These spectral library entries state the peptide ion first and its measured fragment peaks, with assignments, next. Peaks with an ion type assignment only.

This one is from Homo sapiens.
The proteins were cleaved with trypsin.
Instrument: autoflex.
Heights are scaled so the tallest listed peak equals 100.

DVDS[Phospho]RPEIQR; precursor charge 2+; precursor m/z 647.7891
1) 434.240;4 (y7-H3PO4++)
2) 540.746;2 (y8++)
3) 541.288;5 (y9-H3PO4++)
4) 541.791;5 (y9-H3PO4++ isotope)
5) 590.282;10 (y9++)
6) 598.800;100 (precursor-H3PO4++)
7) 638.791;2 (precursor-H2O++)
8) 639.282;4 (precursor-NH3++)
9) 642.357;7 (y5)
10) 653.219;3 (b5)
11) 781.338;2 (b7-H3PO4)
12) 894.423;2 (b8-H3PO4)
13) 948.437;2 (y7-NH3)
Confidence: very strong, 99%

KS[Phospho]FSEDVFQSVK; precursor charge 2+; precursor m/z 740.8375
1) 345.193;3 (b3-H3PO4)
2) 561.262;3 (b5-H3PO4)
3) 608.334;3 (y5)
4) 659.242;2 (b5)
5) 676.287;3 (b6-H3PO4)
6) 691.847;100 (precursor-H3PO4++)
7) 707.408;6 (y6)
8) 731.831;5 (precursor-H2O++)
9) 732.324;8 (precursor-NH3++)
10) 774.260;2 (b6)
11) 775.352;2 (b7-H3PO4)
12) 822.434;5 (y7)
13) 873.337;2 (b7)
14) 922.431;3 (b8-H3PO4)
15) 951.469;2 (y8)
16) 952.471;2 (y8 isotope)
17) 1020.403;2 (b8)
18) 1038.502;2 (y9)
19) 1185.580;2 (y10)
20) 1186.582;2 (y10 isotope)
21) 1236.572;2 (b11-H3PO4)
22) 1254.601;12 (y11-H3PO4)
Confidence: very strong, 98%

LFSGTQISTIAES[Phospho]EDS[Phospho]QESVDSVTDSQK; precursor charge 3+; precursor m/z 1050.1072
1) 362.202;12 (y3)
2) 477.221;14 (y4)
3) 578.275;72 (y5)
4) 589.268;11 (y11-NH3++)
5) 616.305;13 (b6-H2O)
6) 634.318;21 (b6)
7) 677.354;9 (y6)
8) 729.385;9 (b7-H2O)
9) 747.404;57 (b7)
10) 764.376;34 (y7)
11) 834.444;35 (b8)
12) 879.397;100 (y8)
13) 901.843;13 (y16-H3PO4++)
14) 917.464;20 (b9-H2O)
15) 935.488;10 (b9)
16) 978.466;41 (y9)
17) 1001.890;15 (y18-H3PO4++)
18) 1030.552;29 (b10-H2O)
19) 1042.372;11 (y18-NH3++)
20) 1065.500;47 (y10)
21) 1119.606;17 (b11)
22) 1152.475;28 (y21-H3PO4++)
23) 1194.565;16 (y11)
24) 1201.453;13 (y21++)
25) 1273.024;12 (y23-H3PO4++)
Confidence: very strong, 98%

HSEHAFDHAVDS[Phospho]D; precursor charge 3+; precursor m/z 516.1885
1) 318.090;100 (y3-H3PO4)
2) 324.129;11 (int DHA)
3) 416.073;14 (y3)
4) 479.704;16 (y9-H3PO4++)
5) 481.197;69 (b8++)
6) 483.529;83 (precursor-H3PO4+++)
7) 562.229;43 (b5)
8) 566.244;26 (b10++)
9) 656.256;13 (y12-H3PO4++)
10) 658.270;24 (b12-H3PO4++)
11) 705.260;14 (y12++)
12) 740.290;29 (y7-H3PO4)
13) 824.325;75 (b7)
14) 887.347;37 (y8-H3PO4)
15) 985.327;15 (y8)
Confidence: very strong, 99%

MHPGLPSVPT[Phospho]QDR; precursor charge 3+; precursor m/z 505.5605
1) 348.638;26 (y5++)
2) 418.203;9 (y3)
3) 423.180;4 (b4)
4) 501.243;12 (y4-H3PO4)
5) 508.265;16 (a5)
6) 536.260;39 (b5)
7) 551.314;5 (int PGLPSV)
8) 574.805;5 (y11-H3PO4++)
9) 598.291;100 (y5-H3PO4)
10) 696.269;36 (y5)
11) 697.360;8 (y6-H3PO4)
12) 702.332;34 (b7-H2O)
13) 720.346;37 (b7)
14) 784.399;7 (y7-H3PO4)
15) 795.338;4 (y6)
16) 801.405;4 (b8-H2O)
17) 819.410;18 (b8)
Confidence: very strong, 99%